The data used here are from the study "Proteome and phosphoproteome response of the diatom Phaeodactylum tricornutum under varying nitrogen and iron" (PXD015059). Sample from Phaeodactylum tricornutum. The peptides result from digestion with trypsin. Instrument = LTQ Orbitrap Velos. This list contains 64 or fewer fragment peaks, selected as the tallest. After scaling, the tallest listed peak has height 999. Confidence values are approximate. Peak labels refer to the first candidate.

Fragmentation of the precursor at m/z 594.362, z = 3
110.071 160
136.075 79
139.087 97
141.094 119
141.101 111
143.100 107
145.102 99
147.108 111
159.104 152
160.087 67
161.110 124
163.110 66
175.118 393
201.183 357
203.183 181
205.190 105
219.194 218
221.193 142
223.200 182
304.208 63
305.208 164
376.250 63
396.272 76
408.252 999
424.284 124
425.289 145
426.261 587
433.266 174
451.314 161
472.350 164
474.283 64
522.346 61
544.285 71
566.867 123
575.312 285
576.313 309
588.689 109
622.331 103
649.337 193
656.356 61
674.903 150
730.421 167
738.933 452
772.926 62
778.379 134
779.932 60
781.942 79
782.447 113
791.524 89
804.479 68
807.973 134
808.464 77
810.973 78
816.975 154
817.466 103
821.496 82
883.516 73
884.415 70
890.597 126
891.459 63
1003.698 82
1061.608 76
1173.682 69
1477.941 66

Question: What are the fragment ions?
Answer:
175.12  y1
304.21  y2++
791.52  y4
396.27  y4++
890.60  y5
1003.70  y6
566.87  y7++
674.90  y9++
433.27  b1
649.34  b3
778.38  b4
891.46  b5
588.69  precursor-NH3+++
305.21  whole tag

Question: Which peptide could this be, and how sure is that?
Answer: [iTRAQ8plex]-QTDEIVALK[iTRAQ8plex]R, 99%

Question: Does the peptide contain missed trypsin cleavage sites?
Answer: Yes: after K9 (1 in all).

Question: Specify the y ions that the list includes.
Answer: y1, y2, y4, y5, y6, y7 and y9.

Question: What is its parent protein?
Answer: Cyclin-dependent kinase 2 homolog (CDKA2, B7GDW6), residues 29 to 38.

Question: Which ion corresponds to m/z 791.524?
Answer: That's y4 at m/z 791.524, in other words the last 4 residues (ALKR), charge 1+.